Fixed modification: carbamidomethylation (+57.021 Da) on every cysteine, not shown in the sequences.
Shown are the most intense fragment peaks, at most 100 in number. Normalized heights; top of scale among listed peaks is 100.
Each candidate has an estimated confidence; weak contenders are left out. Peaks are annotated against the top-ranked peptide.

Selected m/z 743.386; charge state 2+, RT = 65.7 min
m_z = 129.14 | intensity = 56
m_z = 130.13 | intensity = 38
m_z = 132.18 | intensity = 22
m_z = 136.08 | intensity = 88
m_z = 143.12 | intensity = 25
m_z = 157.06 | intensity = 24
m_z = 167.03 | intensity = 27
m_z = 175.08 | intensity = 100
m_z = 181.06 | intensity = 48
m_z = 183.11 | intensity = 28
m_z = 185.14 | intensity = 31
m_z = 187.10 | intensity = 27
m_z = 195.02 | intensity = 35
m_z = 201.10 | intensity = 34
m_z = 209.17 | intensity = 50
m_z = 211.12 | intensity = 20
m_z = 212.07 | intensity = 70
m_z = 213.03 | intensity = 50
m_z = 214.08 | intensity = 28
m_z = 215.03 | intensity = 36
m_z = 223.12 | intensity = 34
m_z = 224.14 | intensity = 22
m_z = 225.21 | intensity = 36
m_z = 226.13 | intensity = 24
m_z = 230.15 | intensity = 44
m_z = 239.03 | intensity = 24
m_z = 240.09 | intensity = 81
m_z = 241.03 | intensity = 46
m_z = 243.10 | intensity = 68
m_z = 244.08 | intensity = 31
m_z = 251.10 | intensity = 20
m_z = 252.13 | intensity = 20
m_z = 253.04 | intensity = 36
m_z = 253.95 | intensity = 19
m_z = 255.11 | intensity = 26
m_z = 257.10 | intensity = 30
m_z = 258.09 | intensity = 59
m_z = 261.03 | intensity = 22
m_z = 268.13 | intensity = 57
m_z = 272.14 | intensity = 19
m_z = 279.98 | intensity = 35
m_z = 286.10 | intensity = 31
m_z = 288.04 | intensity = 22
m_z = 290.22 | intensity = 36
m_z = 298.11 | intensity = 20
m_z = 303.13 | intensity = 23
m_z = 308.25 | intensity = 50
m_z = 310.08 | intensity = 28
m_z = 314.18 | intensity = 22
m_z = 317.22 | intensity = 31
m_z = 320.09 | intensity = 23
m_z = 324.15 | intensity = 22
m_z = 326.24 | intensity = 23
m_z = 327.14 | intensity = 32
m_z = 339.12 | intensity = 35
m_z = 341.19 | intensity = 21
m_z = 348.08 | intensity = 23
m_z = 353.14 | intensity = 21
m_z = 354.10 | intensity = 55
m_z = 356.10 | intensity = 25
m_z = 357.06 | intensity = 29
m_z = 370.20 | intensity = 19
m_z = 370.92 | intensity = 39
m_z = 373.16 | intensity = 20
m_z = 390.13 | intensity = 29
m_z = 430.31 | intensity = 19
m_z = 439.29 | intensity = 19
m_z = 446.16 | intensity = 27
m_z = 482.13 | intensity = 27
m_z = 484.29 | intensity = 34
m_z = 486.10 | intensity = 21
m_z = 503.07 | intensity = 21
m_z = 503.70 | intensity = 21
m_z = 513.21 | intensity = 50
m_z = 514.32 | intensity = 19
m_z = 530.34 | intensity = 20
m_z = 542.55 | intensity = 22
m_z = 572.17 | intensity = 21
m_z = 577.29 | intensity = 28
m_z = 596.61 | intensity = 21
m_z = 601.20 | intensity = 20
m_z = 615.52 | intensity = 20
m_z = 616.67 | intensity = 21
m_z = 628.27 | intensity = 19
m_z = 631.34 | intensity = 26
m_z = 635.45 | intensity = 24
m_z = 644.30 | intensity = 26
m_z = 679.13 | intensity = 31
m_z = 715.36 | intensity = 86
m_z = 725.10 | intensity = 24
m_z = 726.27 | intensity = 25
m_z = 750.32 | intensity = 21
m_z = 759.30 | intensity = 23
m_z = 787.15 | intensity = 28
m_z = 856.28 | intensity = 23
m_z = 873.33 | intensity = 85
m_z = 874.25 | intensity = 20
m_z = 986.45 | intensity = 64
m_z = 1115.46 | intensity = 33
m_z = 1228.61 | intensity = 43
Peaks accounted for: [(157.06, "y1-H2O"), (175.08, "y1"), (230.15, "a2"), (240.09, "b2-H2O"), (258.09, "b2"), (303.13, "y2"), (353.14, "b3-H2O"), (354.10, "b3-NH3"), (373.16, "y3-NH3"), (390.13, "y3"), (482.13, "b4-H2O"), (631.34, "y5"), (759.30, "y6"), (873.33, "y7"), (874.25, "y7 isotope"), (986.45, "y8"), (1115.46, "y9"), (1228.61, "y10")]
Call: QELEINQQLSQR (secure)
PTMs: none
Elemental formula: C61H104N20O23
Bonds covered: 9 of 11
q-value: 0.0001
From protein: Mechanosensitive channel MscK (mscK, P77338)
Taxon: Escherichia coli

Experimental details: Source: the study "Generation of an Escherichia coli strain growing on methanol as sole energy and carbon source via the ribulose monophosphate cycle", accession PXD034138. The sample material stems from Escherichia coli. Experimental condition: material: cells. The digesting enzyme was trypsin. Measured on Orbitrap Fusion Lumos. Fragment tolerance: 0.5 m/z.